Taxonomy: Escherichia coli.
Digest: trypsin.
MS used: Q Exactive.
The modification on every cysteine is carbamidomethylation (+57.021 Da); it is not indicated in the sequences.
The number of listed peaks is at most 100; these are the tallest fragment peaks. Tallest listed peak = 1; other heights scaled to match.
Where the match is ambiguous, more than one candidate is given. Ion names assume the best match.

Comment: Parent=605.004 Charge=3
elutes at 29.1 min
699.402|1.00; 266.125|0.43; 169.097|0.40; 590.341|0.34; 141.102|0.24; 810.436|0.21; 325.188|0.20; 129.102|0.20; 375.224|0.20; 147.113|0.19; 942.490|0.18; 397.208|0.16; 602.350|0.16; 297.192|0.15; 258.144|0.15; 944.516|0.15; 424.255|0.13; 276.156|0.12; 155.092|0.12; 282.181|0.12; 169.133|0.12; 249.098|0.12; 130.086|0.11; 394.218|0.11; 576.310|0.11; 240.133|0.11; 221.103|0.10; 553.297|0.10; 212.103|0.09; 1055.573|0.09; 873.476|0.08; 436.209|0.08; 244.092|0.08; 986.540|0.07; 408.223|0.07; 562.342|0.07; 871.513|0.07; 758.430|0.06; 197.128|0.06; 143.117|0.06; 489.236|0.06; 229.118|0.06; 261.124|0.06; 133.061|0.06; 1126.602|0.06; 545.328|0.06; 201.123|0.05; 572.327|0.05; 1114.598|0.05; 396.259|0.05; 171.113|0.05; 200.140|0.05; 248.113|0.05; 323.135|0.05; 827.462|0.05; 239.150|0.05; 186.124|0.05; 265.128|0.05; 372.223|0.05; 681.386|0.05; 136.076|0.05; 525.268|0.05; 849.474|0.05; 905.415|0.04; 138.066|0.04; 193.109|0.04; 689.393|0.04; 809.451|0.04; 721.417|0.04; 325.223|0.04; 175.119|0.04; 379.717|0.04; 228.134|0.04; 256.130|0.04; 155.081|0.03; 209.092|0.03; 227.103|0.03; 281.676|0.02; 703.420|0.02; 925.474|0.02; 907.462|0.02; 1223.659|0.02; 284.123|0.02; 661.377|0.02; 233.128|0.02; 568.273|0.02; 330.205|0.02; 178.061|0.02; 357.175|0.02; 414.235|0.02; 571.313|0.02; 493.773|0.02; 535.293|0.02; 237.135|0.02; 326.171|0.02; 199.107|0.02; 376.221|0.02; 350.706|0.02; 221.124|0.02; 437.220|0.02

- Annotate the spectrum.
  147.11 (y1) | 276.16 (y2) | 375.22 (y3) | 545.33 (y5) | 602.35 (y6) | 699.40 (y7) | 827.46 (y8) | 414.24 (y8^2+) | 942.49 (y9) | 1055.57 (y10) | 1126.60 (y11) | 1223.66 (y12) | 266.13 (b2) | 394.22 (b3) | 590.34 (b5) | 758.43 (b7) | 379.72 (b7^2+) | 871.51 (b8) | 986.54 (b9) | 493.77 (b9^2+) | 1114.60 (b10) | 129.10 (y1-H2O) | 130.09 (y1-NH3) | 258.14 (y2-H2O) | 681.39 (y7-H2O) | 809.45 (y8-H2O) | 810.44 (y8-NH3) | 248.11 (b2-H2O) | 249.10 (b2-NH3) | 237.14 (b4-H2O^2+) | 572.33 (b5-H2O) | 562.34 (a5) | 141.10 (internal PA-CO) | 143.12 (internal GI-CO) | 155.08 (internal PG) | 169.10 (internal PA) | 169.13 (internal PV-CO) | 171.11 (internal GI) | 197.13 (internal PV) | 201.12 (internal LN(deam)-CO) | 212.10 (internal PGG) | 228.13 (internal GGI) | 229.12 (internal LN(deam)) | 244.09 (internal N(deam)Q) | 282.18 (internal PAL) | 325.19 (internal PGGI) | 325.22 (internal KPV) | 357.18 (internal LN(deam)Q) | 397.21 (internal PALN(deam)) | 424.26 (internal PGGIV) | 525.27 (internal PALN(deam)Q) | 553.30 (internal PGGIVE)

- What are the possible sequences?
  HQKPVPALN(deam)QPGGIVEK
Probability: 99%

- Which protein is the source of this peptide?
  Large ribosomal subunit protein uL24 (rplX, P60625), residues 45 to 61.

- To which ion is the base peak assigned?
  Peak at m/z 699.402, assigned y7: the last 7 residues (PGGIVEK), charge 1+.

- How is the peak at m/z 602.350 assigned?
  Peak m/z 602.350 -> y6: the last 6 residues (GGIVEK), charge 1+.